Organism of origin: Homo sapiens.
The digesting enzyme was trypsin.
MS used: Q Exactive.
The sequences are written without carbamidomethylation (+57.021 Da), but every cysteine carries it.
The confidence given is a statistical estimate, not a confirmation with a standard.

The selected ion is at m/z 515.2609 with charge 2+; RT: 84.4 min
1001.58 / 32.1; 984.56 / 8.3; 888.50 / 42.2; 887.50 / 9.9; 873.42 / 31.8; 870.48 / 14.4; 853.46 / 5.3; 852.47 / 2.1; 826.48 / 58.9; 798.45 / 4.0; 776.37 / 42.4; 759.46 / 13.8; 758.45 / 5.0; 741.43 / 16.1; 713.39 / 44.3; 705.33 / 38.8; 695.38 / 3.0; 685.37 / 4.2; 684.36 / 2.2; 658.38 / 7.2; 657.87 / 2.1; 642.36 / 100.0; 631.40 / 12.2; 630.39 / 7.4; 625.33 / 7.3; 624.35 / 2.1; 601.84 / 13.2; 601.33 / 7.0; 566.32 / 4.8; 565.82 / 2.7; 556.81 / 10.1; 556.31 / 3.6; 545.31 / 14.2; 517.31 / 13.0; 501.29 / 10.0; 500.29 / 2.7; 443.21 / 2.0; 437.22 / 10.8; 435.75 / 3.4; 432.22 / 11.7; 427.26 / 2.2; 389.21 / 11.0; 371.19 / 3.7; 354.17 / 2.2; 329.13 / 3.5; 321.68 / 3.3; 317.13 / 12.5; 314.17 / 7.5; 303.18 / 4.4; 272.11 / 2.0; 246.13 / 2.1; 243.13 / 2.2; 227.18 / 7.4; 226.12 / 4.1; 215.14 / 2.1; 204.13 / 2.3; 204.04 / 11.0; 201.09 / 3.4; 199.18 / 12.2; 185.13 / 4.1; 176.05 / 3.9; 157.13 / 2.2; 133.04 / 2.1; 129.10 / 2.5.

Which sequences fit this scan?
[Carbamyl]-CLAPLEGAR
Confidence: 90%

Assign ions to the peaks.
642.36	y6
826.48	y8
713.39	y7
545.31	y5
317.13	b2
432.22	y4
204.04	b1
625.33	y6-NH3
303.18	y3
176.05	a1
321.68	y6(2+)
695.38	y7-H2O
133.04	Imm-C(cam)
624.35	y6-H2O

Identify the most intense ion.
At m/z 642.36: y6, corresponding to the last 6 residues (PLEGAR), charge 1+.

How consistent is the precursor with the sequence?
The m/z should be 515.2609 in theory, so the error is -0.1 ppm.